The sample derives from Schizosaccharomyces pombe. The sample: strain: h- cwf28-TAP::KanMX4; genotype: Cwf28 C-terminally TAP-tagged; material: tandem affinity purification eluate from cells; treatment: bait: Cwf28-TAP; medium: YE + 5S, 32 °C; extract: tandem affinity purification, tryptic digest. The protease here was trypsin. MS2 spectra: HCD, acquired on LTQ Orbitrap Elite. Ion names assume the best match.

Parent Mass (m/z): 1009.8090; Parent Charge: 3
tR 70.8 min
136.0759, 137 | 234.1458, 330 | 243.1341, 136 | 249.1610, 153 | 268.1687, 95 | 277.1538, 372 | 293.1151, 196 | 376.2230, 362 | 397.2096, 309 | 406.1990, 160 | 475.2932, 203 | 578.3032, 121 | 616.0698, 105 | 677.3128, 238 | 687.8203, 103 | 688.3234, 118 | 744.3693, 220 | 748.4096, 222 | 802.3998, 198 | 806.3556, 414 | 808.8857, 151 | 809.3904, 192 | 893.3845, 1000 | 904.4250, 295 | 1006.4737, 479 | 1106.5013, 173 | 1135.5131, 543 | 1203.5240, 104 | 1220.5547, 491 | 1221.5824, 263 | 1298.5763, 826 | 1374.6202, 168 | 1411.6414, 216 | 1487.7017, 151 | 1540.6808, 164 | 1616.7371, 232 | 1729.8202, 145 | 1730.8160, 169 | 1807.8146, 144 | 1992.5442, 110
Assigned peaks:
mz,ion
136.0759,imm. Y
234.1458,y2
243.1341,internal IE
249.1610,a2
277.1538,b2
293.1151,internal YE
376.2230,b3
397.2096,internal PGIE
406.1990,internal EIY
475.2932,b4
578.3032,b5
677.3128,y6
748.4096,b7
806.3556,y7
893.3845,y8
904.4250,y16^2+
1006.4737,y9
1106.5013,b10
1135.5131,y10
1203.5240,b11-NH3
1220.5547,b11
1298.5763,y11
1374.6202,b13
1411.6414,y12
1487.7017,b14
1540.6808,y13
1616.7371,b15
1729.8202,b16
1730.8160,b16 isotope
ID: IYVVCGLDNENPGIEIYEISENDDVSK (confidence 99%)
Modifications: none
Cleavages seen: 17 of 26
Protein: Elongator complex protein 1 (elp1, O59704)
Organism: Schizosaccharomyces pombe